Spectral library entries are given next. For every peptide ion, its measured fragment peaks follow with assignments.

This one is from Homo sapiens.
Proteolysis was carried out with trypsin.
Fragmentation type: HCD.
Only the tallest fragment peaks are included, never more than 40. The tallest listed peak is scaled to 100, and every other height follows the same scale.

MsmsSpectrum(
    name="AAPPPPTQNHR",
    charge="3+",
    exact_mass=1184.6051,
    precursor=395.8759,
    peaks=[
    (115.086,15,"a2"),
    (126.055,13),
    (143.082,10,"b2"),
    (167.118,5),
    (175.119,4,"y1"),
    (190.946,4),
    (195.113,8),
    (223.054,5),
    (236.000,7),
    (241.065,12),
    (245.931,39),
    (254.011,11),
    (262.070,4),
    (263.942,45),
    (280.026,10),
    (281.096,6),
    (297.128,4),
    (298.037,100),
    (310.166,4),
    (316.166,15,"y8^3"),
    (316.903,11),
    (317.904,65),
    (334.878,9),
    (342.841,5),
    (348.516,14,"y9^3"),
    (352.085,4),
    (355.085,4),
    (356.076,5),
    (376.694,23,"y6^2"),
    (377.908,5),
    (412.950,4),
    (416.707,8,"y7-NH3^2"),
    (425.219,80,"y7^2"),
    (473.746,37,"y8^2"),
    (522.275,8,"y9^2"),
    (554.284,6,"y4"),
    (655.328,5,"y5"),
    (752.378,29,"y6"),
    (849.435,22,"y7"),
    (946.480,6,"y8")
]
)
Confidence: very strong